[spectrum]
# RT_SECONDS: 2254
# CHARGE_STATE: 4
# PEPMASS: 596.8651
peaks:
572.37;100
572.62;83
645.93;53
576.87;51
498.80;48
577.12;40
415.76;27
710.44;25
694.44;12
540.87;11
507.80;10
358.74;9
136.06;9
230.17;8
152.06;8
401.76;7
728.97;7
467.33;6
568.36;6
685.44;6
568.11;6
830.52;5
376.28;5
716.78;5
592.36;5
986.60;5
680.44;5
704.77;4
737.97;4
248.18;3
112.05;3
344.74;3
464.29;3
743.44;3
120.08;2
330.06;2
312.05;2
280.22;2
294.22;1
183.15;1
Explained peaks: y1+ 376.28, y4++ 467.33, y5++ 540.87, y7++ 645.93, b1++ 294.22, b2++ 358.74, b3+ 830.52, b3++ 415.76, b4++ 464.29, y8-H3PO4++ 680.44, y9-H3PO4++ 728.97, b5-H3PO4++ 498.80, parent-H3PO4++++ 572.37, parent-H2O++++ 592.36, immonium F 120.08, whole tag 230.17, parent-H3PO4++++ 13C 572.62
Candidates: {"(+229.16)-K(+229.16)ENPS(+79.97)PLFSIK(+229.16)K(+229.16)": "99%"}
Formula: C96[13C]16H187N20[15N]4O29P
Explained intensity: 64%
Cleavages seen: 8 of 11
From protein: PHD and RING finger domain-containing protein 1 (PHRF1, Q9P1Y6)
Residues: 810-821
Organism: Homo sapiens
Order not fixed by the main ion series: P6-L7, S9-K11

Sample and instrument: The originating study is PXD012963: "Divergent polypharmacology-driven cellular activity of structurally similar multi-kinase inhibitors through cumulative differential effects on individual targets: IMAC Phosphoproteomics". The sample was prepared from Homo sapiens. Experimental condition: strain: NCI-H1155; material: cells; health: lung cancer cell line; dose: 1 µM; time: 3 h; extract: IMAC phosphopeptide enrichment; tmt channels: DMSO vehicle, foretinib, cabozantinib (duplicates each). The digest was prepared with trypsin. The instrument used was Q Exactive.